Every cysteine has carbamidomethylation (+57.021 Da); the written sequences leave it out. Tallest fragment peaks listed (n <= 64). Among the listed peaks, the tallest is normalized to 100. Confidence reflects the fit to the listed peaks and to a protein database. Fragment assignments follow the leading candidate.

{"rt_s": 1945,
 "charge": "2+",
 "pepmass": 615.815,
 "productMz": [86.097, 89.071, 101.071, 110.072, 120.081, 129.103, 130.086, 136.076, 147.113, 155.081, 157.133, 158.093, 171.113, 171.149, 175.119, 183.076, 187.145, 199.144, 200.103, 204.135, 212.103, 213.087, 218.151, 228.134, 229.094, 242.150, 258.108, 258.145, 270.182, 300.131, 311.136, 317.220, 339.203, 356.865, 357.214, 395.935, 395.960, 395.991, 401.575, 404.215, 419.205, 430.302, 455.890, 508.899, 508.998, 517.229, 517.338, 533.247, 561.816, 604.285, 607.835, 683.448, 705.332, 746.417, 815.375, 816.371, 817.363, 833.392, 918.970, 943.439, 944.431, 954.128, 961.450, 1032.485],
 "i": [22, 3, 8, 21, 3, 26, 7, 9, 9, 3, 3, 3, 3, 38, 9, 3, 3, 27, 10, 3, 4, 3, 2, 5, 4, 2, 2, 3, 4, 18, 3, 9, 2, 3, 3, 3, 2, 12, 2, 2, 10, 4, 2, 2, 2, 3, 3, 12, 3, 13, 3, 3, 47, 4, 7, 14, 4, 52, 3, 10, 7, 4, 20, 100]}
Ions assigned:
175.119,y1
419.205,y3
533.247,y4
604.285,y5
705.332,y6
833.392,y7
961.450,y8
1032.485,y9
199.144,b2
270.182,b3
158.093,y1-NH3
815.375,y7-H2O
816.371,y7-NH3
943.439,y8-H2O
944.431,y8-NH3
171.149,a2
171.113,int. VA
200.103,int. AQ
101.071,Imm-Q
120.081,Imm-F
Leading candidate: VVAQQTANFN(-nh3)R (60%); alternatively VVAQQTAN(-nh3)FNR (10%); alternatively anything else (30%)
Too few site-determining ions to place the modification firmly.

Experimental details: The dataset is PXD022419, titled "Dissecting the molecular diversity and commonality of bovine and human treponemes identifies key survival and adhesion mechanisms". Sample details: organism: Treponema phagedenis; material: cell pellet. Digest: trypsin. The mass spectrometer used for acquisition was Q Exactive.